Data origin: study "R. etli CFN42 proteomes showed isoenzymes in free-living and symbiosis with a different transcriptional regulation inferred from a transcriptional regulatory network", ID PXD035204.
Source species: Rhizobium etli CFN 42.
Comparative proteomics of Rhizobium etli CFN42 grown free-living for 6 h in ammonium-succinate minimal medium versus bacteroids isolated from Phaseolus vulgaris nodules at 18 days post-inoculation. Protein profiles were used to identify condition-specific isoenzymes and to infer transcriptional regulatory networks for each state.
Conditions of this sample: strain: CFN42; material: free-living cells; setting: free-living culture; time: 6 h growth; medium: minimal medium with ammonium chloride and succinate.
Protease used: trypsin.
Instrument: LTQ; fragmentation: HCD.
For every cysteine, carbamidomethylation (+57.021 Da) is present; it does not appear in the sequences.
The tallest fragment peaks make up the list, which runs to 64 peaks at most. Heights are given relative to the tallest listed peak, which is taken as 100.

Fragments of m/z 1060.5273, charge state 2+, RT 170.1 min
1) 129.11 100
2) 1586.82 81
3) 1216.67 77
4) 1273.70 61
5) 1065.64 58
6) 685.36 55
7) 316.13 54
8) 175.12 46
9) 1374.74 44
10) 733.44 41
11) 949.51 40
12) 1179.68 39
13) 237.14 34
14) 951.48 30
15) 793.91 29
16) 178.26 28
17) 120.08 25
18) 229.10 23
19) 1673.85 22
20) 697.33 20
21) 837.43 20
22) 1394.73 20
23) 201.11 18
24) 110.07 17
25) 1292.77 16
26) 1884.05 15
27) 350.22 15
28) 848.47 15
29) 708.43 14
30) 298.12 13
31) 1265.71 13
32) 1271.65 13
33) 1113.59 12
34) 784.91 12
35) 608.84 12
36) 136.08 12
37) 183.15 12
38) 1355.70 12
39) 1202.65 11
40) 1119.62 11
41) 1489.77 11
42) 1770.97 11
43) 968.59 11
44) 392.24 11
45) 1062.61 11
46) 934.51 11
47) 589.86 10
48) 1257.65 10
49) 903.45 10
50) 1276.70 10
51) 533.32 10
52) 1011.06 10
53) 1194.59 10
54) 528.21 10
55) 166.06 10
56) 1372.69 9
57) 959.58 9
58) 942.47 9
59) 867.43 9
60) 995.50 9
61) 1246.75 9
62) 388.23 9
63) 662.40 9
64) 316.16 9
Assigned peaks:
imm(F): 120.08
y1: 175.12
int PM-CO: 201.11
int PM: 229.10
int PMS-H2O: 298.12
int PMS: 316.13
b3: 316.16
int PMSPD: 528.21
y12^2: 608.84
y6: 662.40
y7: 733.44
y16-H2O^2: 784.91
y16^2: 793.91
y17^2: 837.43
y8: 848.47
y19-H2O^2: 942.47
y9: 949.51
y19^2: 951.48
y10: 1062.61
y11: 1119.62
y12: 1216.67
y13: 1273.70
y14: 1374.74
y15: 1489.77
y16: 1586.82
y17: 1673.85
Leading candidate: AFPMSPDTGPGLTDAGFALVR (almost certain, 99%)
PTMs: none; Molecular formula: C95H146N24O29S; Monoisotopic mass: 2119.0408 Da; Precursor error: -0.4 ppm; Explained intensity: 51%; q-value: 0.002; Protein match: Membrane dipeptidase protein (RHE_CH03991, Q2K351); Position in protein: 171-191; Species: Rhizobium etli; Measured neutral mass: 2119.040 Da; Cleavage: one end was not made by the enzyme